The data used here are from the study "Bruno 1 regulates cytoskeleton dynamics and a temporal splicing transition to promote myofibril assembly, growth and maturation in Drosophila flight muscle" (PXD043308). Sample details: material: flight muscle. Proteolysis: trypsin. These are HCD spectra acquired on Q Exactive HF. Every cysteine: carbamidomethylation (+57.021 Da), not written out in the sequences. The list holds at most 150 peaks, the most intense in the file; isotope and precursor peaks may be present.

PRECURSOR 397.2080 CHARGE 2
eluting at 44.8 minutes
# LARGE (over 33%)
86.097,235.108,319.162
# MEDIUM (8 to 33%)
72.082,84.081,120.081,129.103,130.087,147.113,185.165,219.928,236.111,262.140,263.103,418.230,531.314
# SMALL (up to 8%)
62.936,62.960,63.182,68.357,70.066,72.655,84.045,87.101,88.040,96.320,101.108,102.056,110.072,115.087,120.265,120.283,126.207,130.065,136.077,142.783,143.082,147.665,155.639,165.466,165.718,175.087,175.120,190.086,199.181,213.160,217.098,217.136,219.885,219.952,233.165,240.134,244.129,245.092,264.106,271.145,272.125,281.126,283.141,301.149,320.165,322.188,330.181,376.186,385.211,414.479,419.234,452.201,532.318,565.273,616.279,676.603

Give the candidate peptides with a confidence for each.
1. DFLVGDK	99%

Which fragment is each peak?
72.082 [Imm-V], 84.081 [Imm-K-NH3], 86.097 [Imm-L/I], 87.101 [Imm-L/I M+1], 88.040 [a1], 101.108 [Imm-K], 120.081 [Imm-F], 129.103 [y1-H2O], 130.087 [y1-NH3], 147.113 [y1], 185.165 [LV-CO internal], 213.160 [LV internal], 235.108 [a2], 236.111 [a2 M+1], 244.129 [y2-H2O], 245.092 [b2-H2O], 262.140 [y2], 263.103 [b2], 264.106 [b2 M+1], 272.125 [VGD internal], 301.149 [y3-H2O], 319.162 [y3], 320.165 [y3 M+1], 376.186 [b3], 385.211 [LVGD internal], 418.230 [y4], 419.234 [y4 M+1], 531.314 [y5], 532.318 [y5 M+1]

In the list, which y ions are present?
y1, y2, y3, y4 and y5.

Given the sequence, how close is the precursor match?
Expected m/z 397.2082; deviation -0.4 ppm.

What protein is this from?
Glutathione S transferase T1 (GstT1, Q7K0B6), residues 158 to 164.